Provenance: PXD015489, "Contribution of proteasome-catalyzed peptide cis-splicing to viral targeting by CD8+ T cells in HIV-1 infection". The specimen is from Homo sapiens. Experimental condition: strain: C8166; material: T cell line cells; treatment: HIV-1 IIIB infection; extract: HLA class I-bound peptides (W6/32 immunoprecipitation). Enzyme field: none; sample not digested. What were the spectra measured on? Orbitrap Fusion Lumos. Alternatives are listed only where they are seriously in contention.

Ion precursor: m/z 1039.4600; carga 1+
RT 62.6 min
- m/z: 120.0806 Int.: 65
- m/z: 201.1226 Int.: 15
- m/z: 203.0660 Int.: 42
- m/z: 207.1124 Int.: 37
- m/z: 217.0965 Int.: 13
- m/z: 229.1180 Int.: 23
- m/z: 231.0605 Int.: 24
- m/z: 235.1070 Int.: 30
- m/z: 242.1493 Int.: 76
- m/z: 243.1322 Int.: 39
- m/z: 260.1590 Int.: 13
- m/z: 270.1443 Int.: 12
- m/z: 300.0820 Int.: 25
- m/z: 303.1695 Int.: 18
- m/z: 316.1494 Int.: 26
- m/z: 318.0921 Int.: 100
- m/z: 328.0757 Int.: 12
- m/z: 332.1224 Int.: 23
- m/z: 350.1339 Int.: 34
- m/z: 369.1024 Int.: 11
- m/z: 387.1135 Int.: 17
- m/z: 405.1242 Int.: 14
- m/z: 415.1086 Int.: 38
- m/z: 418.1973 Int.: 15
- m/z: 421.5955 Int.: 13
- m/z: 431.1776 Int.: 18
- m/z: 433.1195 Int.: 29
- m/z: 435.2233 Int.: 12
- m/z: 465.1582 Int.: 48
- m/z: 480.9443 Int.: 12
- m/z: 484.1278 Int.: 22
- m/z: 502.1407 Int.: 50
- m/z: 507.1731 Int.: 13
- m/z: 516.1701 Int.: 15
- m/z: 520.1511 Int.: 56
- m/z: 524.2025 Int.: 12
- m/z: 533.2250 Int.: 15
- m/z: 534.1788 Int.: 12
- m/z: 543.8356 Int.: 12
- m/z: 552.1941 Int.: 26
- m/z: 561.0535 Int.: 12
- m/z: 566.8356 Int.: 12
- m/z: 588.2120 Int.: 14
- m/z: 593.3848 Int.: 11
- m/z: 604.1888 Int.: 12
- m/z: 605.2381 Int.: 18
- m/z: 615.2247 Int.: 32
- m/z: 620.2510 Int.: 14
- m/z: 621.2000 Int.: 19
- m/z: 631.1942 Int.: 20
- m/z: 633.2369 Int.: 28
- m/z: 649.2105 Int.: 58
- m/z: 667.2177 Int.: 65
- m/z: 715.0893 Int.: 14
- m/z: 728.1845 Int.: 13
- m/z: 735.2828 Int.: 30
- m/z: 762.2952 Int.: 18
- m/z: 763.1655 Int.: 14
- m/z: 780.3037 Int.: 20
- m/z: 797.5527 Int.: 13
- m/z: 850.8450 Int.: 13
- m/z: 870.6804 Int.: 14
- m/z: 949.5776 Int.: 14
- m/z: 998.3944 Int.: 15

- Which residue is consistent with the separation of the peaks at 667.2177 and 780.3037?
  The observed gap, 113.0860, agrees with the residue mass of leucine or isoleucine (L/I), 113.0841.

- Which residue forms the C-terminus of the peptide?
  It is leucine or isoleucine (L/I).

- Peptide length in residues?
  It has 9 residues.

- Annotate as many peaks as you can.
  318.0921 int(SDD), 242.1493 y2-H2O, 667.2177 b6, 120.0806 imm. F, 649.2105 b6-H2O, 465.1582 b4, 207.1124 a2, 350.1339 b3, 235.1070 b2, 433.1195 int(DDSD), 552.1941 b5, 316.1494 int(SDL), 300.0820 int(SDD-H2O), 780.3037 b7, 431.1776 int(DSDL), 762.2952 b7-H2O, 405.1242 int(SDDS), 260.1590 y2, 534.1788 b5-H2O

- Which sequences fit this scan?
  FSDDSDLQL (99%)

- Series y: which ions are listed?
  y2.

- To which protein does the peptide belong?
  Importin subunit alpha-7 (KPNA6, O60684), residues 90 to 98.

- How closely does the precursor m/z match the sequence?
  Referenced to the computed m/z of 1039.4578, the error is +2.1 ppm.

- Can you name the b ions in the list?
  b2, b3, b4, b5, b6 and b7.